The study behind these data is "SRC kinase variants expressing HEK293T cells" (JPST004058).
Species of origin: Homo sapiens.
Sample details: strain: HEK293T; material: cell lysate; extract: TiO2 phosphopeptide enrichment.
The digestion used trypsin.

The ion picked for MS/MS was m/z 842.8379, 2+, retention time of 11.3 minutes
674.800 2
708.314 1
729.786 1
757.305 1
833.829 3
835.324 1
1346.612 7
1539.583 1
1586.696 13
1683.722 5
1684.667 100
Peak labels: 708.314 y13-98^2+ | 757.305 y13^2+ | 833.829 precursor-18^2+ | 1346.612 y12 | 1684.667 precursor
Rank 1: GNS(ph)PPSSGEAC(cam)REEK (55%) / none of these (45%)